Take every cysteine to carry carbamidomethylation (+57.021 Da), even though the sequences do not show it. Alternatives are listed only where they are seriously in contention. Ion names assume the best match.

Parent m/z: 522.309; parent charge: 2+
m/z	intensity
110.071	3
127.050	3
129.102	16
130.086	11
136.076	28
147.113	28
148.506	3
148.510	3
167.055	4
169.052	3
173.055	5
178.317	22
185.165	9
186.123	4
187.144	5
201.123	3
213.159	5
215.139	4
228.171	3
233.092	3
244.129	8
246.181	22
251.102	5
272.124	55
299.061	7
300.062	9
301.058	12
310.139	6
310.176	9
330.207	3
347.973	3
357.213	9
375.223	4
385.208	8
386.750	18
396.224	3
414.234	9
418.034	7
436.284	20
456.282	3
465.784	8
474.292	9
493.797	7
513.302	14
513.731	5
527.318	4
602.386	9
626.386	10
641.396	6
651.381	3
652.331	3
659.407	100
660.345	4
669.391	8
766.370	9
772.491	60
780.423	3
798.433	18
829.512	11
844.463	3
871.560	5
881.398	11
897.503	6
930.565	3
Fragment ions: 147.113 = y1 +K; 246.181 = y2 +V; 375.223 = y3 +E; 474.292 = y4 +V; 602.386 = y5 +K; 659.407 = y6 +G; 330.207 = y6++; 772.491 = y7 +I; 386.750 = y7++; 871.560 = y8 +V; 436.284 = y8++; 493.797 = y9++ +D; 173.055 = b2 +GD; 272.124 = b3 +V; 385.208 = b4 +I; 669.391 = b7 +GKV; 798.433 = b8 +E; 897.503 = b9 +V; 129.102 = y1-H2O; 130.086 = y1-NH3; 228.171 = y2-H2O; 357.213 = y3-H2O; 456.282 = y4-H2O; 641.396 = y6-H2O; 651.381 = b7-H2O; 780.423 = b8-H2O; 244.129 = a3; 513.302 = p-H2O++; 185.165 = int VI-CO; 186.123 = int GK; 213.159 = int VI; 414.234 = int GKVE
Best match: GDVIGKVEVK (confident)
Molecular formula: C46H82N12O15 | Calculated monoisotopic mass: 1042.6023 Da | Measured neutral mass: 1042.603 Da | Order taken from the database: none

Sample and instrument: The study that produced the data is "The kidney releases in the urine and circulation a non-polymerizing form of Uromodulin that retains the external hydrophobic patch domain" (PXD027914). Recorded for this sample: organism: Homo sapiens; method: Orbitrap Fusion Lumos, trypsin digest, EThcD. Proteolysis was carried out with trypsin. Fragmentation: HCD.